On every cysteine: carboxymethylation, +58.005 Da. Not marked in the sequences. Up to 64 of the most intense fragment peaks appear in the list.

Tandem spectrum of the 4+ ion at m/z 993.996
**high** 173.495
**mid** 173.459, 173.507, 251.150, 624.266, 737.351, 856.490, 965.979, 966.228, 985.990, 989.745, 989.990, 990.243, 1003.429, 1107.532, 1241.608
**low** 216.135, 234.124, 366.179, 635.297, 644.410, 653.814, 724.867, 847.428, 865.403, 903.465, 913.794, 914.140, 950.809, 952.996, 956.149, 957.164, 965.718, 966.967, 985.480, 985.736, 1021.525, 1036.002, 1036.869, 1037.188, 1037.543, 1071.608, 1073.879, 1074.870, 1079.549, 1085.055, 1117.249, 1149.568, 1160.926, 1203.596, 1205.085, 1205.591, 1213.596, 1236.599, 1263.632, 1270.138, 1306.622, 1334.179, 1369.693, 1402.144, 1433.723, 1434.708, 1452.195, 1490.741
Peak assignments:
  644.41 y6
  856.49 y8
  1071.61 y10
  1085.06 y19 2+
  1149.57 y20 2+
  1270.14 y22 2+
  1334.18 y23 2+
  1369.69 y24 2+
  1433.72 y25 2+
  956.15 y25 3+
  1036.87 y27 3+
  1079.55 y28 3+
  1117.25 y29 3+
  1241.61 y32 3+
  251.15 b2
  366.18 b3
  624.27 b5
  737.35 b6
  865.40 b7
  1107.53 b9
  1306.62 b11
  653.81 b11 2+
  1434.71 b12
  966.97 b16 2+
  1213.60 b20 2+
  1402.14 b23 2+
  1205.59 b31 3+
  1205.09 b20-NH3 2+
  989.75 prec-NH3 4+
  989.99 prec-NH3 4+ isotope
  990.24 prec-NH3 4+ 2nd isotope
Sequence: LHDEEIQELQAQIQEQH(+15.99)VQIDM(+15.99)DVSKPDLTAALR (prob. 60%)
Observed mass: 3971.955 Da

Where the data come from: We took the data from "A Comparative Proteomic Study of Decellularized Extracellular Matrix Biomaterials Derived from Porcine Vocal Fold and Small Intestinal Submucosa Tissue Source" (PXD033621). Sample: Sus scrofa. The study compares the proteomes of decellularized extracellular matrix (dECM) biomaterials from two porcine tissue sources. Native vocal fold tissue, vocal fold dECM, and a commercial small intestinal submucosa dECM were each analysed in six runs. Conditions of this sample: material: small intestinal submucosa; treatment: decellularized (commercial). Cleavage enzyme: trypsin. The spectra were recorded on Orbitrap Fusion.